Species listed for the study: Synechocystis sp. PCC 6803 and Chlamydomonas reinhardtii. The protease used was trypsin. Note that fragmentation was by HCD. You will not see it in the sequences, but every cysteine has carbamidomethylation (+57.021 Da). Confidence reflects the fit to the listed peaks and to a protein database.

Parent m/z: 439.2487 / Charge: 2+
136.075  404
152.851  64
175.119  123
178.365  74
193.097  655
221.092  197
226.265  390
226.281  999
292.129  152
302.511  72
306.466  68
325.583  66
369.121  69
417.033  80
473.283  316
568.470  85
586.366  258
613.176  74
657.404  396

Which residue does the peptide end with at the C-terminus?
Arginine, R.

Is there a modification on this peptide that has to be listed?
No.

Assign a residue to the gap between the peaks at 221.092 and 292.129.
The two peaks differ by 71.037; this matches alanine (A), residue mass 71.037.

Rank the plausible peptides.
GYALNLAR - 98%

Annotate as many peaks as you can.
193.097 = a2; 136.075 = Imm-Y; 657.404 = y6; 473.283 = y4; 586.366 = y5; 221.092 = b2; 292.129 = b3; 175.119 = y1

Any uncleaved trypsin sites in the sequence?
No missed cleavages.

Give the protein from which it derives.
T-complex protein 1 subunit alpha (CHLRE_10g439100v5, A8IIP9, Chlamydomonas reinhardtii), residues 219 to 226.

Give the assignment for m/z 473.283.
m/z 473.283 is identified as y4, representing the last 4 residues (NLAR), charge 1+.